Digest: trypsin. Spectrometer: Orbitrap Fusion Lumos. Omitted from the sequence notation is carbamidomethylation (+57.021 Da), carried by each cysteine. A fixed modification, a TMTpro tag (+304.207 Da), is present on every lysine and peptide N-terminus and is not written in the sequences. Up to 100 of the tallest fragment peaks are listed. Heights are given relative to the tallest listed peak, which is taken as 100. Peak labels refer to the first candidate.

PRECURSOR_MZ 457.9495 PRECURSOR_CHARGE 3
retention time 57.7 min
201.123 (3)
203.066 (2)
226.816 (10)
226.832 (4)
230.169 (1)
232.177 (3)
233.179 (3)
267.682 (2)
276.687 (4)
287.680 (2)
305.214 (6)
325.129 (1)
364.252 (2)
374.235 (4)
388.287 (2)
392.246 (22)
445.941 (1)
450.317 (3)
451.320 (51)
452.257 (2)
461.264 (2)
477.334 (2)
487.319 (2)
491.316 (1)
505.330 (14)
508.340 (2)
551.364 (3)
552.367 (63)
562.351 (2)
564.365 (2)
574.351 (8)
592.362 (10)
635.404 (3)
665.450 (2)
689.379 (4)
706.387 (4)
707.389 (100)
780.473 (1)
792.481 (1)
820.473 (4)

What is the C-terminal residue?
Lysine, symbol K.

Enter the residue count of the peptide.
Peptide length = 7 residues.

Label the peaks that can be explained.
ion	m/z
y1 +K	451.32
y2 +T	552.37
y2++	276.69
y3 +I	665.45
y4 +D	780.47
b1 +S	392.25
b2 +L	505.33
b3 +S	592.36
b4 +D	707.39
b5 +I	820.47
y2-H2O++	267.68
b2-H2O	487.32
b3-H2O	574.35
b4-H2O	689.38
a1	364.25
a2	477.33
a3	564.37
a5	792.48
int LS	201.12
int SD	203.07
cleaved tag	305.21

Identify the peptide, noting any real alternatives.
- SLSDITK	high, 99%

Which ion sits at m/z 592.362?
mz=592.362; ion=b3; description=the first 3 residues (SLS), charge 1+

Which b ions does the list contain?
b1, b2, b3, b4 and b5.